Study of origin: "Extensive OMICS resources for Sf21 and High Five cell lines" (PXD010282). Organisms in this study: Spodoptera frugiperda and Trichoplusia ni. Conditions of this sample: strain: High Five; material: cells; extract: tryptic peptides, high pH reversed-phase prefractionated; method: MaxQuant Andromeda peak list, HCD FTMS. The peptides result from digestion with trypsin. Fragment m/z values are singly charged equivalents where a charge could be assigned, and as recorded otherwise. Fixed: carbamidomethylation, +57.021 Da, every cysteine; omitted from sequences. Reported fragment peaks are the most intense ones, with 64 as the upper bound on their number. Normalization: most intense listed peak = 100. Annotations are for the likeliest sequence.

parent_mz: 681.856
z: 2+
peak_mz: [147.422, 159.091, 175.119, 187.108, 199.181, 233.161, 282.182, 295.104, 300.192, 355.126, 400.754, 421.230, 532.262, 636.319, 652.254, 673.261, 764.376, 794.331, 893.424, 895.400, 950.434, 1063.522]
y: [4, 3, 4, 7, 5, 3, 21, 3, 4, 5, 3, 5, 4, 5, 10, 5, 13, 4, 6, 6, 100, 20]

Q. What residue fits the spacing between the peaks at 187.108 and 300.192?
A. They sit 113.084 apart, and that matches leucine or isoleucine (L/I) (residue mass 113.084).

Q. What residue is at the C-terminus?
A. It is arginine (R).

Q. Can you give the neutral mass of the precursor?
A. A neutral mass of 1361.697 Da follows from (m/z − 1.00728) × 2.

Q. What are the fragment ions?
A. 175.119 y(1), 636.319 y(6), 764.376 y(7), 893.424 y(8), 950.434 y(9), 1063.522 y(10), 532.262 y(10)^2+, 187.108 b(2), 300.192 b(3), 282.182 b(3)-18

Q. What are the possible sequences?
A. VSLLGEQTGMTAR
Conf.: near certain, 99%
Lower-ranked matches: none